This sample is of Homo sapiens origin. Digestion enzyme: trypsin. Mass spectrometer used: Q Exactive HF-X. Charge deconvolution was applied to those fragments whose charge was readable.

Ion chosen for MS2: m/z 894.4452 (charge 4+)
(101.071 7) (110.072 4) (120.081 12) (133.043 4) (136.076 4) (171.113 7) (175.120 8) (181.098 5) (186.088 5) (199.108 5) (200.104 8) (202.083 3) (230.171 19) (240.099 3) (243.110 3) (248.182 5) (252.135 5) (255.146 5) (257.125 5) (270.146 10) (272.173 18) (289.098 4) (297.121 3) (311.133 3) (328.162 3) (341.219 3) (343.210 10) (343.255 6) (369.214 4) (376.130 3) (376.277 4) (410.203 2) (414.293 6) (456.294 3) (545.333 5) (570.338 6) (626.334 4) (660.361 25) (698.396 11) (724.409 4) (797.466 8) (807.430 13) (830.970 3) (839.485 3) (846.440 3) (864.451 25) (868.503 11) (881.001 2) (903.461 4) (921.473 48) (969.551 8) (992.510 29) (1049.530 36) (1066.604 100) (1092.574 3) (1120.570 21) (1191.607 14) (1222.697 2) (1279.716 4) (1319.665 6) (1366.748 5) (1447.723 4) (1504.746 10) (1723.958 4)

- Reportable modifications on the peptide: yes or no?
  Yes, the peptide has a TMT 6/10/11-plex tag on the N-terminus and carbamidomethylation on C19.

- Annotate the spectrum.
  175.120 = y1 +R | 272.173 = y2 +P | 343.210 = y3 +A | 456.294 = y4 +L | 570.338 = y5 +N | 698.396 = y6 +Q | 797.466 = y7 +V | 868.503 = y8 +A | 969.551 = y9 +T | 1066.604 = y10 +P | 1222.697 = y12 +GV | 1279.716 = y13 +G | 1366.748 = y14 +S | 343.255 = b1 +[+229.1629]-L | 414.293 = b2 +A | 545.333 = b3 +M | 660.361 = b4 +D | 807.430 = b5 +F | 864.451 = b6 +G | 921.473 = b7 +G | 992.510 = b8 +A | 1049.530 = b9 +G | 1120.570 = b10 +A | 1191.607 = b11 +A | 1319.665 = b12 +Q | 1447.723 = b13 +Q | 1504.746 = b14 +G | 255.146 = y2-NH3 | 846.440 = b6-H2O | 903.461 = b7-H2O | 1092.574 = a10 | 171.113 = int GL | 181.098 = int PT-H2O | 186.088 = int QG | 199.108 = int PT | 200.104 = int AQ | 202.083 = int SGG | 243.110 = int QN | 252.135 = int PTA-H2O | 257.125 = int QQ | 270.146 = int PTA | 289.098 = int C[+57.0215]Q | 328.162 = int AQQ | 369.214 = int VPTA | 376.130 = int SC[+57.0215]Q | 101.071 = immonium Q | 120.081 = immonium F | 133.043 = immonium C(cam) | 230.171 = intact tag

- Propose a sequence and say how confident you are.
  [+229.1629]-LAMDFGGAGAAQQGLTDSC[+57.0215]QSGGVPTAVQNLAPR (0.99)

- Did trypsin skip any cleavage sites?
  No site was missed.

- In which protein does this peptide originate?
  Polyadenylate-binding protein 4 (PABPC4, Q13310), residues 476 to 509.

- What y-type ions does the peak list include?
  y1, y2, y3, y4, y5, y6, y7, y8, y9, y10, y12, y13 and y14.